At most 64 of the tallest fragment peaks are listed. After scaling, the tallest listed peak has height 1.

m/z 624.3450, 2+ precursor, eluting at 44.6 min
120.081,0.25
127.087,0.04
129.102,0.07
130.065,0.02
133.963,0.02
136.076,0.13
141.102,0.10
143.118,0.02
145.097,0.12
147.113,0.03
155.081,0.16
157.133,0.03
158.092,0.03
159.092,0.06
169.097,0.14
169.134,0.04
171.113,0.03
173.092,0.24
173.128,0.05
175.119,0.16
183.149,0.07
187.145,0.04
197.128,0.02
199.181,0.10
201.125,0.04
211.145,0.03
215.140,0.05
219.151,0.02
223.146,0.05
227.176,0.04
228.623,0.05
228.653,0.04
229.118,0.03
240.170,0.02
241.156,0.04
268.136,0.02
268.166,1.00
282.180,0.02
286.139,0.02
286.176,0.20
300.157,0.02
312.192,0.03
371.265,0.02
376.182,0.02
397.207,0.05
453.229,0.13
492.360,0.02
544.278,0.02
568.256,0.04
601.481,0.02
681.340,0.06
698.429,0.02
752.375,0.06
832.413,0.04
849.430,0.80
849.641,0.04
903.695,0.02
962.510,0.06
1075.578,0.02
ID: ATLLPALDFMR, probability 99%
Formula: C57H94N14O15S; Calculated mass: 1246.6744 Da; Error: +0.9 ppm; Explained intensity: 80%; Measured neutral mass: 1246.675 Da; Order taken from the database: A1-T2, F9-M10
Peak identities:
immonium F	120.08
internal PA-CO	141.10
a2	145.10
b2-H2O	155.08
y1-NH3	158.09
internal PA	169.10
b2	173.09
y1	175.12
internal LP-CO	183.15
internal TL-CO	187.15
internal TL-H2O	197.13
internal LL-CO	199.18
internal LD-CO	201.13
internal LP	211.15
internal TL	215.14
internal LL	227.18
internal LD	229.12
b3-H2O	268.17
internal LPA	282.18
b3	286.18
internal ALD	300.16
internal PALD	397.21
y3	453.23
internal PALDF	544.28
y4	568.26
y5	681.34
y6	752.38
y7	849.43
y8	962.51

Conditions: Proteins were proteolysed with trypsin. Recorded with HCD fragmentation (instrument: Q Exactive HF).